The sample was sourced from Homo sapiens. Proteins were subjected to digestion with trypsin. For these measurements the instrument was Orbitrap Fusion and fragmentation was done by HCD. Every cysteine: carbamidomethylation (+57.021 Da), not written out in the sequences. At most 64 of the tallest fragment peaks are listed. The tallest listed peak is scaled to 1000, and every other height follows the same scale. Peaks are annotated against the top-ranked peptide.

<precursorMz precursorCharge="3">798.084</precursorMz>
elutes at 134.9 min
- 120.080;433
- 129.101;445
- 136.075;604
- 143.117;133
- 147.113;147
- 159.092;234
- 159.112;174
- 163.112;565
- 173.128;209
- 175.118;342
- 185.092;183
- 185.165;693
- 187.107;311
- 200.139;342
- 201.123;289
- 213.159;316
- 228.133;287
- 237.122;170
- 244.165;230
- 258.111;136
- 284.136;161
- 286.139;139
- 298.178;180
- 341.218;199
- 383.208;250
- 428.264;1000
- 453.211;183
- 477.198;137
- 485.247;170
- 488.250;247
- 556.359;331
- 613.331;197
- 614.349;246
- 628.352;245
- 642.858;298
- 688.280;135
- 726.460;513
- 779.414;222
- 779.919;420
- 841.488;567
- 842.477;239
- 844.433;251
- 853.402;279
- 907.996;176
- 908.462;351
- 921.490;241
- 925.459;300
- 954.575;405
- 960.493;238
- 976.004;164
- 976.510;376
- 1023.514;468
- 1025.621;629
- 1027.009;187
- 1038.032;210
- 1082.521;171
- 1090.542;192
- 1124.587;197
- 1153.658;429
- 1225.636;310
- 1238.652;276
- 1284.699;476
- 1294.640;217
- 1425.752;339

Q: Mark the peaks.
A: 175.12 y1 +R, 428.26 y4 +PGV, 556.36 y5 +K, 726.46 y7 +AV, 841.49 y8 +D, 954.58 y9 +I, 1025.62 y10 +A, 1153.66 y11 +Q, 1284.70 y12 +M, 642.86 y12(2+), 779.41 y14(2+) +CL, 925.46 y16(2+) +YE, 976.00 y17(2+) +T, 1090.54 y19(2+) +QT, 213.16 b2 +LV, 341.22 b3 +Q, 185.17 a2, 286.14 internal DAV, 136.08 immonium Y, 976.51 y17(2+)+i

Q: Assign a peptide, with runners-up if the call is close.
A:
1. LVQTTYECLMQAIDAVKPGVR | high

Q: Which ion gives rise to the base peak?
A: What appears at m/z 428.264 is y4, namely the last 4 residues (PGVR), charge 1+.

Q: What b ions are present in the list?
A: b2 and b3.